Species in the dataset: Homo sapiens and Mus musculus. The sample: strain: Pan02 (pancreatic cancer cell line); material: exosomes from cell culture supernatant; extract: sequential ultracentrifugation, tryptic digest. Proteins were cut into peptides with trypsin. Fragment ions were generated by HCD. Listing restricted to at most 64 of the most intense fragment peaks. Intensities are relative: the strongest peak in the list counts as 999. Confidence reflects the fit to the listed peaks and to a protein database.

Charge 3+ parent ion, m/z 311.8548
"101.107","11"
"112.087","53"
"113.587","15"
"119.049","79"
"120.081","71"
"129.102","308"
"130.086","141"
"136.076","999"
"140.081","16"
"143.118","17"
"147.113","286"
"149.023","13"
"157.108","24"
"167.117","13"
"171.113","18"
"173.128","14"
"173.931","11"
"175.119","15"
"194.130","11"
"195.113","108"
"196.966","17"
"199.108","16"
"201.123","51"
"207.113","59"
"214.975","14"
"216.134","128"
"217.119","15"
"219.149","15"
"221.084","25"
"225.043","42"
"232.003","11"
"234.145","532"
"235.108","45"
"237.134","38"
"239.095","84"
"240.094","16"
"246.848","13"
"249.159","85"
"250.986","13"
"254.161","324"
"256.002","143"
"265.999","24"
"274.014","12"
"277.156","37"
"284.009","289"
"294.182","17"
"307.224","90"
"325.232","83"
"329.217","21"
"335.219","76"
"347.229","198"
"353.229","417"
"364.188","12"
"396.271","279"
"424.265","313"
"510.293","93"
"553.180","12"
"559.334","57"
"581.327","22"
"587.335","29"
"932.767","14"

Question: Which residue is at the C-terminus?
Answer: Lysine (K).

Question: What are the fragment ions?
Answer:
ion	m/z
y(1)	147.113
y(2)	234.145
y(3)	347.229
y(4)	510.293
y(5)	581.327
b(2)	254.161
b(3)	353.229
b(4)	424.265
b(5)	587.335
y(1)-H2O	129.102
y(1)-NH3	130.086
y(2)-H2O	216.134
y(2)-NH3	217.119
y(3)-H2O	329.217
b(2)-NH3	237.134
b(3)-H2O	335.219
a(3)	325.232
a(4)	396.271
a(5)	559.334
int(VA-CO)	143.118
int(VA)	171.113
int(LS-CO)	173.128
int(LS)	201.123
int(AY-CO)	207.113
int(AY)	235.108
int(YL-CO)	249.159
int(YL)	277.156
int(YLS)	364.188
immonium K	101.107
immonium R-NH3	112.087
immonium Y	136.076

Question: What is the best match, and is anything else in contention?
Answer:
  RPVAYLSK 0.99

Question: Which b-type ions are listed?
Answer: b2, b3, b4 and b5.